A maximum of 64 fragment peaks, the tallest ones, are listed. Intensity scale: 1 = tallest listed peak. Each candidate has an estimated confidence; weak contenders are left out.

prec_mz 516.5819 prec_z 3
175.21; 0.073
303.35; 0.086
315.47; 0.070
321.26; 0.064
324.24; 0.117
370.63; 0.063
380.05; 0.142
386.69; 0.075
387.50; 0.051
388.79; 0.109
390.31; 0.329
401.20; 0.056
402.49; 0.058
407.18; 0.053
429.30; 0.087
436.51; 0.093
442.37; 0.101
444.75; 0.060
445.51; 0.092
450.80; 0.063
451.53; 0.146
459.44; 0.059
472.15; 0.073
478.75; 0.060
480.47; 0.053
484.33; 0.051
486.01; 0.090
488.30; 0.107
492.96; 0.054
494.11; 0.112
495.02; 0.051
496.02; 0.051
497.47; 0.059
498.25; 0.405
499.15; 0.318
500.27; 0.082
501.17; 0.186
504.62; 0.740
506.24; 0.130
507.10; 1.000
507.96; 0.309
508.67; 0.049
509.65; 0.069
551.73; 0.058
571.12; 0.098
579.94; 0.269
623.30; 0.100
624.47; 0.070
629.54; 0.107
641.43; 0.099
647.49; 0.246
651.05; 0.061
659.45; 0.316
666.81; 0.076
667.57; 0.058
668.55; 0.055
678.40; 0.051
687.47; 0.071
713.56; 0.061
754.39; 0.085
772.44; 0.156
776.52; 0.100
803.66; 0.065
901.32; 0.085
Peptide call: TQAQTEIEQESQR
Assignment confidence: 99%
Modified residues: none
Precursor error: +1.0 ppm
Cleavages seen: 7 of 12
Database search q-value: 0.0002
Neutral mass: 1546.724 Da
Residues the ladder does not order: T1-Q4, T5-E6, Q9-E10
Assignments: y1 = 175.21, y2 = 303.35, b6-H2O 2+ = 321.26, y5 2+ = 324.24, y6 2+ = 388.79, y3 = 390.31, b4 = 429.30, y7-H2O 2+ = 436.51, b8-H2O 2+ = 442.37, y7 2+ = 445.51, b8 2+ = 451.53, b10-H2O 2+ = 571.12, b10 2+ = 579.94, b11 2+ = 623.30, b6-H2O = 641.43, y5 = 647.49, b6 = 659.45, b12-H2O 2+ = 678.40, b12 2+ = 687.47, b7 = 772.44, y6 = 776.52

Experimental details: The study's record names Bathymodiolus thermophilus and Bathymodiolus azoricus. The sample: material: gill tissue. The enzyme used for digestion was trypsin. The fragment scans are low resolution (about ±0.5 m/z).